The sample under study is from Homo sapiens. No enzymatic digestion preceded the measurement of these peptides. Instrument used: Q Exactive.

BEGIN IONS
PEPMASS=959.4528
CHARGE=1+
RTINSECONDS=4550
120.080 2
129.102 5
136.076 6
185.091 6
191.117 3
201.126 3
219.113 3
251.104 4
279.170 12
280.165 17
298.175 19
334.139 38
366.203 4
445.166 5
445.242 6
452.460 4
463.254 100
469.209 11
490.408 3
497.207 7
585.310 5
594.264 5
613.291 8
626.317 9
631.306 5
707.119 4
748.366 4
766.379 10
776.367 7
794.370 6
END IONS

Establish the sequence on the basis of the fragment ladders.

At charge 1+, a precursor m/z of 959.4528 gives a neutral mass of 958.446 Da.

Start at 19.018 (water plus a proton) and follow the y series from the C-terminus:
y2 279.170: +260.152 = tentatively F + L/I, order unknown
y3 366.203: +87.033 = S
y4 463.254: +97.051 = P
y5 626.317: +163.063 = Y
Subtract the last y ion from the whole peptide (MH+): 333.14 = tentatively F + W, order unknown

Start at 1.007 (a proton) and follow the b series from the N-terminus:
b2 219.113: +218.106 = tentatively A + F, order unknown
b3 334.139: +115.026 = D
b4 497.207: +163.068 = Y
b5 594.264: +97.057 = P
b7 794.370: +200.106 = tentatively L/I + S, or T + V, order unknown
Difference between MH+ less water and the last b ion: 147.07 = F

From b 794.370, y 279.170 and the neutral mass: 113.08 = L/I

These steps get as far as [218.106]DYPSLF, leaving the gaps open. I and L are not distinguished.

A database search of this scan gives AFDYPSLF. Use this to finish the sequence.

AF weighs 218.106, for the gap of 218.106.
Calculated mass 958.444 Da; observed 958.446 Da.

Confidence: 0.99
Assignments:
279.170  y2
366.203  y3
463.254  y4
626.317  y5
219.113  b2
334.139  b3
497.207  b4
594.264  b5
794.370  b7
445.242  y4-H2O
776.367  b7-H2O
191.117  a2
469.209  a4
766.379  a7
185.091  internal PS
280.165  internal PSL-H2O
298.175  internal PSL
120.080  imm. F
136.076  imm. Y